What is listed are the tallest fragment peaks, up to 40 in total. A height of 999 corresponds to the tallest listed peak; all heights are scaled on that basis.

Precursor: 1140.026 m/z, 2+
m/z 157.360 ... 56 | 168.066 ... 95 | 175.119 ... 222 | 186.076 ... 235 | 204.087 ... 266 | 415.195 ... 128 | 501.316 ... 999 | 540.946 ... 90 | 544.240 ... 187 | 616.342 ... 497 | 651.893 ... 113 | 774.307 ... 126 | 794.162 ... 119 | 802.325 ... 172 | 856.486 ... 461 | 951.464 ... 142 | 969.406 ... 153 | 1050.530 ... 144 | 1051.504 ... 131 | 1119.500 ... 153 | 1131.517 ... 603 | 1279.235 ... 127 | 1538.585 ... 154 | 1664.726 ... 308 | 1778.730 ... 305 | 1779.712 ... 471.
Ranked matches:
1. REEEEEALNEVGYDDLGGVR (prob. 0.90)
Modifications: none
Chemical formula: C94H147N27O39
Monoisotopic mass: 2278.0349 Da
Intensity explained: 53%
Backbone bonds with an ion: 8 of 19
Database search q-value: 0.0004
Precursor neutral mass: 2278.037 Da
Order taken from the database: R1-E3, A7-E10, G12-D14, L16-V19
Ion assignments:
y1 175.119
y5 501.316
y6 616.342
y9 951.464
y10 1050.530
b3 415.195
b4 544.240
b6 802.325
b15 1778.730
parent-NH3++ 1131.517

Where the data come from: Cleaved with trypsin. Fragmentation type: HCD.